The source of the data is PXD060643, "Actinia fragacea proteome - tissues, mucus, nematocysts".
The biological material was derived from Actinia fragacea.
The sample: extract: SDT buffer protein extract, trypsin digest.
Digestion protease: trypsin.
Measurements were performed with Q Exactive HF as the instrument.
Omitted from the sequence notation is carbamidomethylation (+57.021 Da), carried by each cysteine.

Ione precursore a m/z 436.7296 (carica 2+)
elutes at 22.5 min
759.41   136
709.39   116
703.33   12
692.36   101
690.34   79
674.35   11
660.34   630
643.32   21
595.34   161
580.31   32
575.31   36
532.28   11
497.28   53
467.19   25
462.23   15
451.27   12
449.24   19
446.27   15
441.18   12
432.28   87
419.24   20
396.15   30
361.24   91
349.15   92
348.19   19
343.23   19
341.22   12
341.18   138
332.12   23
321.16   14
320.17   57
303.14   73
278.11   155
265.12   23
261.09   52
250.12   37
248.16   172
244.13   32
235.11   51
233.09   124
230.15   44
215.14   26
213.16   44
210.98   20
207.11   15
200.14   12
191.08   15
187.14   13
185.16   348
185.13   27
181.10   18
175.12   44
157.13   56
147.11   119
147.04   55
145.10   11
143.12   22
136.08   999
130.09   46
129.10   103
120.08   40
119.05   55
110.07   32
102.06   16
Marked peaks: 129.10 [y1-H2O] | 130.09 [y1-NH3] | 136.08 [immonium Y] | 147.11 [y1] | 157.13 [int. AL-CO] | 185.13 [int. AL] | 187.14 [int. LT-CO] | 207.11 [int. YA-CO] | 215.14 [int. LT] | 230.15 [y2-H2O] | 235.11 [int. YA] | 248.16 [y2] | 250.12 [a2] | 261.09 [b2-NH3] | 278.11 [b2] | 343.23 [y3-H2O] | 348.19 [int. YAL] | 349.15 [int. NYA] | 361.24 [y3] | 432.28 [y4] | 441.18 [b3] | 449.24 [int. YALT] | 462.23 [int. NYAL] | 595.34 [y5] | 692.36 [y6-NH3] | 709.39 [y6]
Best match: YNYALTK (very high, 99%)
Molecular formula: C41H61N9O12
Calculated mass: 871.4440 Da
Precursor error: +0.8 ppm
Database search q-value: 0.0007
Protein match: Uncharacterized protein LOC116289442 (LOC116289442, A0A6P8H761)
Order taken from the database: none